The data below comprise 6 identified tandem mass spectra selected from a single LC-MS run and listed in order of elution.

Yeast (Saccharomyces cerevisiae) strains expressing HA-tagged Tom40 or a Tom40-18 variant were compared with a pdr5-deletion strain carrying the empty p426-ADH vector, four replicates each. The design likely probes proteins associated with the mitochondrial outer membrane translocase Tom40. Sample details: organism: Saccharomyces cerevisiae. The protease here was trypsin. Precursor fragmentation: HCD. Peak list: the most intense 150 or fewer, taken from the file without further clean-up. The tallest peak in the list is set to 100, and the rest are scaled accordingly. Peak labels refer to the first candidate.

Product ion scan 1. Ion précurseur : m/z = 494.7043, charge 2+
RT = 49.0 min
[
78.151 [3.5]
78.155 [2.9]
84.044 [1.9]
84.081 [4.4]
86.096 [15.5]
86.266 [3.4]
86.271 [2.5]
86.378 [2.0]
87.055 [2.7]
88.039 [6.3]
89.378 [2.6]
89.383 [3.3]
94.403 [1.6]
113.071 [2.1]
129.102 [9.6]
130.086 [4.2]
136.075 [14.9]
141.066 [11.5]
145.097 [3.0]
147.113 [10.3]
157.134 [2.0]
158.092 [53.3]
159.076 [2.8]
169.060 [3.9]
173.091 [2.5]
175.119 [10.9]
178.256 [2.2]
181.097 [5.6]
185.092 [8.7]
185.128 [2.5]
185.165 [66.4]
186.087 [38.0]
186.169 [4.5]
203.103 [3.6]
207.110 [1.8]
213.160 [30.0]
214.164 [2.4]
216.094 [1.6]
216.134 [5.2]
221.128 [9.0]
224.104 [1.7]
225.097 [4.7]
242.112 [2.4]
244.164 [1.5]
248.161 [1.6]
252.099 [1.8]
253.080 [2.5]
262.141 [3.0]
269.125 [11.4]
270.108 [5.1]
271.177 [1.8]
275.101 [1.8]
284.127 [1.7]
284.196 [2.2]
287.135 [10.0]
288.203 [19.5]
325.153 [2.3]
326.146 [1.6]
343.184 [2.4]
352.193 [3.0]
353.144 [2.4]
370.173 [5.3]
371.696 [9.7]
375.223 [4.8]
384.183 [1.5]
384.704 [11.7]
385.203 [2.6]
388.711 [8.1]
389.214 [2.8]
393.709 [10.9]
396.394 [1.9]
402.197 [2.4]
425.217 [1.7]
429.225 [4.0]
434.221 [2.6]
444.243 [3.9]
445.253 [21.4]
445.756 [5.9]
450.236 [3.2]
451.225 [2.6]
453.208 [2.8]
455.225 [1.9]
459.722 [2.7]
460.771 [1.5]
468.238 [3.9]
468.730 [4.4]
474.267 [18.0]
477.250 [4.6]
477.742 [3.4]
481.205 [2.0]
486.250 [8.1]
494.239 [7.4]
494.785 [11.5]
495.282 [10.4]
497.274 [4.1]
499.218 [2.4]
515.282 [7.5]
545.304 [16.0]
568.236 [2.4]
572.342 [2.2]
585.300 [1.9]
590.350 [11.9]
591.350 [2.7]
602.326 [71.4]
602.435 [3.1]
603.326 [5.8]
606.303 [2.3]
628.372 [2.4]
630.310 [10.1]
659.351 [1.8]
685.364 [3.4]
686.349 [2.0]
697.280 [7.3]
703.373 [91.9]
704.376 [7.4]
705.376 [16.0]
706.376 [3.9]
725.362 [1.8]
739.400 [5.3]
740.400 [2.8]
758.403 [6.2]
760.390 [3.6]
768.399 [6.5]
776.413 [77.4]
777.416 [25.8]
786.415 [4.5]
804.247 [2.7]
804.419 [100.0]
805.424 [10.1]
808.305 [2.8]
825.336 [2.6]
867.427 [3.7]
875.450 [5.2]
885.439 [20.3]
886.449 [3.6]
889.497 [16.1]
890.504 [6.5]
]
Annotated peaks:
175.119,y1 +R
453.208,y3 +YD
568.236,y4 +D
697.280,y5 +E
825.336,y6 +Q
158.092,y1-NH3
808.305,y6-NH3
275.101,b2-NH3
84.044,imm. E-H2O
88.039,imm. D
136.075,imm. Y
Best match: YQEDYDR
Assignment confidence: 0.90
PTMs: none
Probable co-eluting peptide: VLADSKLDK [z=2] - y1 147.113, b2 213.160, y2 262.141, b3 284.196, y3 375.223, y5 590.350, y6 705.376, y7 776.413, y8 889.497

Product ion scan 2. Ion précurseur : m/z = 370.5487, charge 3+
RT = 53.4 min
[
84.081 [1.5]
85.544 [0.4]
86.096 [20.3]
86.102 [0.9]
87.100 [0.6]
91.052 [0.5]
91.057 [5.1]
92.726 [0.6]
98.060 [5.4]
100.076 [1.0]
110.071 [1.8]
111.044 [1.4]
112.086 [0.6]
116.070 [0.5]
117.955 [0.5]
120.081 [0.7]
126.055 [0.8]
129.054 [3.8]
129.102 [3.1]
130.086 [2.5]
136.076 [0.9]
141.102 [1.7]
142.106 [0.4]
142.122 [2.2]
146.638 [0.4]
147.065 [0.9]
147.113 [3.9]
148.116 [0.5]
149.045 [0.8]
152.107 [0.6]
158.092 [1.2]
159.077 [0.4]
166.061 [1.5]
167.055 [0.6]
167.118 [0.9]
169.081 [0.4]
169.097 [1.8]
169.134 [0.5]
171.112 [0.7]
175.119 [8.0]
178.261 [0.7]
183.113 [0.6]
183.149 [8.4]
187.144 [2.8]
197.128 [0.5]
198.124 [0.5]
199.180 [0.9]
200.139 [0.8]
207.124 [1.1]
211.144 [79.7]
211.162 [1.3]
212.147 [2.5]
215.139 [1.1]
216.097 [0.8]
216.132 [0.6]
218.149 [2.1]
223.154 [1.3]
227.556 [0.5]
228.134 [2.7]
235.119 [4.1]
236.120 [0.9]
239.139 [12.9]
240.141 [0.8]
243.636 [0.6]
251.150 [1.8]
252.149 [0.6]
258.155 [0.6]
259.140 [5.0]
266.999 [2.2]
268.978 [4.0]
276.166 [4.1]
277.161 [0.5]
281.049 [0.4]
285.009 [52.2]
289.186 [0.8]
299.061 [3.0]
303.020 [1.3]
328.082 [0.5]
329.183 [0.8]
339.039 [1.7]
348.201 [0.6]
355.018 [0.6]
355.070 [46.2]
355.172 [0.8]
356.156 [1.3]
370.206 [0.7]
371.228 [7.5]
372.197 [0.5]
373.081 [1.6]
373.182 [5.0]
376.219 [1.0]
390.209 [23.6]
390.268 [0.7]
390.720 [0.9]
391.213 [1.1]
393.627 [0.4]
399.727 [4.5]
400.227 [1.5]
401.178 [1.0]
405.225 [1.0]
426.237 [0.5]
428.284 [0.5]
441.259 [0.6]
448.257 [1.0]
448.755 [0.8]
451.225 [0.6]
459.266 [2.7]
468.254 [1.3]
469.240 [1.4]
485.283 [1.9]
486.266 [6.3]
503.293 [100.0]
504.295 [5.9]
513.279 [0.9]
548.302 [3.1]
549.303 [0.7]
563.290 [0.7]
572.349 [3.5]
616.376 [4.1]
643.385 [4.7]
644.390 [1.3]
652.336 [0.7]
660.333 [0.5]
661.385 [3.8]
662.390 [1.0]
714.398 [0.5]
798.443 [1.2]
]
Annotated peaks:
147.113,y1 +K
218.149,y2 +A
289.186,y3 +A
376.219,y4 +S
548.302,y6 +TA
661.385,y7 +L
798.443,y8 +H
399.727,y8^2+
448.257,y9^2+ +P
215.139,b2 +IT
129.102,y1-H2O
130.086,y1-NH3
200.139,y2-H2O
643.385,y7-H2O
390.720,y8-H2O^2+
197.128,b2-H2O
187.144,a2
84.081,imm. K-NH3
86.096,imm. L/I
110.071,imm. H
87.100,imm. L/I isotope
148.116,y1 isotope
400.227,y8^2+ isotope
448.755,y9^2+ isotope
549.303,y6 isotope
644.390,y7-H2O isotope
662.390,y7 isotope
Best match: ITPHLTASAAK
Assignment confidence: 0.90
PTMs: none

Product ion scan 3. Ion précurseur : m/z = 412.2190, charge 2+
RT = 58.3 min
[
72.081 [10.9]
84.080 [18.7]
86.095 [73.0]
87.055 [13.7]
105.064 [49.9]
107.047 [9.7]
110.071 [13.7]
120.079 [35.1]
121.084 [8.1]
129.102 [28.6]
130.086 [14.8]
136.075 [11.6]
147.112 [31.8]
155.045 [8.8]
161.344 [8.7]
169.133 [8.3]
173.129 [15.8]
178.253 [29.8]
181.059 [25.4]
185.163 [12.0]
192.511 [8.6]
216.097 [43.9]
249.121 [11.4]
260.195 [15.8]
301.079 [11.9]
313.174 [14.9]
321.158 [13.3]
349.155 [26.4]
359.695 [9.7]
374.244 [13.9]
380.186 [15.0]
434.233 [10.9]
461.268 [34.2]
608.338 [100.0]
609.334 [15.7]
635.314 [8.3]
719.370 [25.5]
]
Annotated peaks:
147.112,y1 +K
260.195,y2 +L
374.244,y3 +N
461.268,y4 +S
608.338,y5 +F
216.097,b2 +SQ
129.102,y1-H2O
130.086,y1-NH3
719.370,y6-NH3
359.695,y6-H2O^2+
84.080,imm. K-NH3
86.095,imm. L/I
87.055,imm. N
120.079,imm. F
121.084,imm. F isotope
Best match: SQFSNLK
Assignment confidence: 0.98
PTMs: none

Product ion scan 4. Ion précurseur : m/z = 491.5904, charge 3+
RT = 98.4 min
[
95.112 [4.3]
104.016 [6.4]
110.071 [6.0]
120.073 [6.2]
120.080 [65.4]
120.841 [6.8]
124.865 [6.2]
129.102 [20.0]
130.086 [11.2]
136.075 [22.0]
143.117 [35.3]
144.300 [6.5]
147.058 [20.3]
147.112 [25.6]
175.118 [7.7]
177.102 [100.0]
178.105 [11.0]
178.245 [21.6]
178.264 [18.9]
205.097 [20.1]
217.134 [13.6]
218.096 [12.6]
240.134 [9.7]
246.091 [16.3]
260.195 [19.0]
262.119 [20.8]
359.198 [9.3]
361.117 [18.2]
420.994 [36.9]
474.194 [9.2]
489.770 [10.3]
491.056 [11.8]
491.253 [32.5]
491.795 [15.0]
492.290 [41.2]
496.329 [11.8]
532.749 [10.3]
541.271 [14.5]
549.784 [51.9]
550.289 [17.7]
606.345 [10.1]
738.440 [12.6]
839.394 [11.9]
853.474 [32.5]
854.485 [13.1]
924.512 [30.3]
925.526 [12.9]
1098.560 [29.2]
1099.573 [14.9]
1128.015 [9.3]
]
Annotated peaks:
147.112,y1 +K
260.195,y2 +L
496.329,y4 +HV
738.440,y6 +LE
853.474,y7 +D
924.512,y8 +A
1098.560,y9 +C[+71.0371]
549.784,y9^2+
205.097,b2 +GF
262.119,b3 +G
129.102,y1-H2O
130.086,y1-NH3
541.271,y9-NH3^2+
177.102,a2
218.096,int(C[+71.0371]A-CO)
246.091,int(C[+71.0371]A)
361.117,int(C[+71.0371]AD)
110.071,imm. H
120.080,imm. F
178.105,a2 isotope
550.289,y9^2+ isotope
854.485,y7 isotope
Best match: GFGIC[+71.0371]ADLEHVLK
Assignment confidence: 0.90

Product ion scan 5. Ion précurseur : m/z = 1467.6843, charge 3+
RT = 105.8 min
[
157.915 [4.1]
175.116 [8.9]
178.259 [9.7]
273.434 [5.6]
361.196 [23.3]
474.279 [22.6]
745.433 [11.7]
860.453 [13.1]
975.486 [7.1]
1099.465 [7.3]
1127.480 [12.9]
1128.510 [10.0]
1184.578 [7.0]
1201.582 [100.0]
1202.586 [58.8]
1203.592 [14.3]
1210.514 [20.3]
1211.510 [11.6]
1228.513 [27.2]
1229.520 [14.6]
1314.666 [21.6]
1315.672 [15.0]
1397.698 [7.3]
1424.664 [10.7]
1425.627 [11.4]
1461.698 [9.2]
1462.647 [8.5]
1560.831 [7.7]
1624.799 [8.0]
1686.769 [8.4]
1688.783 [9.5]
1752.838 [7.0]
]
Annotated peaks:
175.116,y1 +R
361.196,y2 +W
474.279,y3 +I
745.433,y6 +SAI
860.453,y7 +D
975.486,y8 +D
1201.582,y10 +PE
1314.666,y11 +L
1461.698,y12 +M(ox)
1752.838,y14 +QY
1424.664,y37^3+
1127.480,b10
1228.513,b11 +T
1686.769,b15
1397.698,y12-CH4SO
1210.514,b11-H2O
1202.586,y10 isotope
1203.592,y10 2nd isotope
1211.510,b11-H2O isotope
1229.520,b11 isotope
1315.672,y11 isotope
Best match: ETVHESNSGWTPVYVTDNLATM(ox)SIQYM(ox)LPEDDSAIIWR
Assignment confidence: 0.90
PTMs: oxidation on M22 and oxidation on M27

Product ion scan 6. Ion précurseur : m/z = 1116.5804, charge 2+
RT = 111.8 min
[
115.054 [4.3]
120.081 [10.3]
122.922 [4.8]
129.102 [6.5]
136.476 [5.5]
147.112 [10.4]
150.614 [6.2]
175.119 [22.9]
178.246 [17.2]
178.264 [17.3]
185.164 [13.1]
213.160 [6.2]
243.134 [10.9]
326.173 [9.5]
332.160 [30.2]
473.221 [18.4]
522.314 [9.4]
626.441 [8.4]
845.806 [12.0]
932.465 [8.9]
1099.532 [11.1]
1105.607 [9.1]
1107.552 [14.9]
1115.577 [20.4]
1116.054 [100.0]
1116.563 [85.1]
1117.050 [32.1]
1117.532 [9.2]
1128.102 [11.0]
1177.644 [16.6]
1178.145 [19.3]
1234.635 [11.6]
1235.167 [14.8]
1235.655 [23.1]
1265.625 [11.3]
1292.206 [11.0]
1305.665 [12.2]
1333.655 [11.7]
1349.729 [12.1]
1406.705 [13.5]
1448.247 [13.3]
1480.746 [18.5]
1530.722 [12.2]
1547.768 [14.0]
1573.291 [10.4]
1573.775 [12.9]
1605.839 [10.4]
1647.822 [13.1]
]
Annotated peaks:
175.119,y1 +R
522.314,y4 +AYI
1105.607,y10
1234.635,y11 +E
1305.665,y12 +A
1547.768,y14 +QN
473.221,b4
1530.722,y14-NH3
326.173,b3-H2O
1107.552,p-H2O^2+
Best match: TLEEIVQNAENAADLVAYIR
Assignment confidence: 0.90
PTMs: none